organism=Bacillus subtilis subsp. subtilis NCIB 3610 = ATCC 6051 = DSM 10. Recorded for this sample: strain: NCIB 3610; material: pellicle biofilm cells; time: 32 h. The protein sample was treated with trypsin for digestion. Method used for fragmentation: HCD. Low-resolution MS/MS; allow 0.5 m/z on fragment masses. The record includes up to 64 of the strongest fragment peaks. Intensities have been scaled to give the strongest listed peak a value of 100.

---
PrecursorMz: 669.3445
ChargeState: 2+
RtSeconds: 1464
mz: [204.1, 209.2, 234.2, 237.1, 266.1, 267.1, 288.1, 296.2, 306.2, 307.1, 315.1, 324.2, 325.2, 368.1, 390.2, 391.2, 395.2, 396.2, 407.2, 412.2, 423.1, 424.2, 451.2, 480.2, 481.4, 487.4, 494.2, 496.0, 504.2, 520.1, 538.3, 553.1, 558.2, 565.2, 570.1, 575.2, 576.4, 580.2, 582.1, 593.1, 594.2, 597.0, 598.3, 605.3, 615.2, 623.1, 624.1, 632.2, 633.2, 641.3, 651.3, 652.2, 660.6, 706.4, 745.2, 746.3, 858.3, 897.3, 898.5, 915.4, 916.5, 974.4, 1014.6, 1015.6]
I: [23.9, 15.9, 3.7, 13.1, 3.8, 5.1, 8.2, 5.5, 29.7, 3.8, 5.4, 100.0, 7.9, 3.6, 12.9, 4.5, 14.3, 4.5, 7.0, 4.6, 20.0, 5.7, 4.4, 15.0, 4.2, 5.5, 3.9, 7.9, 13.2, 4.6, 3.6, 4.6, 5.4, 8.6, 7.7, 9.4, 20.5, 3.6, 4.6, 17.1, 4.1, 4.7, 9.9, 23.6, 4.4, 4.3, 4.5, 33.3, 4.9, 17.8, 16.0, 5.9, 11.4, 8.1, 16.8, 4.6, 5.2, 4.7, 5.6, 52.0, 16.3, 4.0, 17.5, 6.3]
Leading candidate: GEHVGLIGANGEGK
Posterior probability: 99%
Monoisotopic mass: 1336.6735 Da
Bonds covered: 11 of 13
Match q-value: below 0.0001
From protein: Uncharacterized ABC transporter ATP-binding protein YfmM (yfmM, O34512)
Species: Bacillus subtilis
Observed mass: 1336.674 Da
Matched peaks: 204.1 = y2, 296.2 = a3, 306.2 = b3-H2O, 315.1 = y3-H2O, 324.2 = b3, 390.2 = y4, 391.2 = y4 iso1, 395.2 = a4, 423.1 = b4, 424.2 = b4 iso1, 480.2 = b5, 504.2 = y5, 558.2 = y6-NH3, 565.2 = a6, 575.2 = y6, 576.4 = y12 2+, 593.1 = b6, 594.2 = b6 iso1, 615.2 = y7-NH3, 632.2 = y7, 633.2 = y7 iso1, 641.3 = y13 2+, 660.6 = p-H2O 2+, 706.4 = b7, 745.2 = y8 or b8-H2O, 898.5 = y10-NH3, 915.4 = y10, 916.5 = y10 iso1, 1014.6 = y11, 1015.6 = y11 iso1